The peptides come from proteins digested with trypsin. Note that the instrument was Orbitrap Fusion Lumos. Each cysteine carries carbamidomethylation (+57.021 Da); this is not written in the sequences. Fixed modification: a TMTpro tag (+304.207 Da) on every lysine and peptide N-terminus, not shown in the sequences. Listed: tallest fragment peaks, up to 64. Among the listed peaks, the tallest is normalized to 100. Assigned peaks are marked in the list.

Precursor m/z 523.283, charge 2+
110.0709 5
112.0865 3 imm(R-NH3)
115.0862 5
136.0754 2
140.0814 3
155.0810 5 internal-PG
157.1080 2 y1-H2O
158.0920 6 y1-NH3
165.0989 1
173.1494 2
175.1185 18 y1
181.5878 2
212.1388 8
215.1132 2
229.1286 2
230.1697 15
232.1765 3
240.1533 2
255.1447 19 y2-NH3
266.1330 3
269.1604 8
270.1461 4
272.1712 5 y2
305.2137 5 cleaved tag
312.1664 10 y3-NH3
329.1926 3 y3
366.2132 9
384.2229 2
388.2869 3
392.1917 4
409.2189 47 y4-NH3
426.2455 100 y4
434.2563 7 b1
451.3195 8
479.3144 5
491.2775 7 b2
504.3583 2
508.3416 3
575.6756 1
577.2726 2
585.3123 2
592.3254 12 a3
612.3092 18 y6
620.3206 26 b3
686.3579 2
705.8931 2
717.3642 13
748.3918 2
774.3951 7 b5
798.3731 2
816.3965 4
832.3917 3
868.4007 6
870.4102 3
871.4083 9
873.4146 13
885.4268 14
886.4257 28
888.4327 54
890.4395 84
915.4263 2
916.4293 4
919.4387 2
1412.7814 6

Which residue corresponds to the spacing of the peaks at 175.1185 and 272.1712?
The separation is 97.0527, consistent with proline (P) at residue mass 97.0528.

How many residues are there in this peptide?
The peptide has 7 residues.

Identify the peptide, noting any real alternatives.
EGEPGPR
Probability correct: 99%

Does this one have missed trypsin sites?
No, none.

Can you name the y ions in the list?
y1, y2, y3, y4 and y6.

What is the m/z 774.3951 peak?
That peak, m/z 774.3951, is b5: the first 5 residues (EGEPG), charge 1+.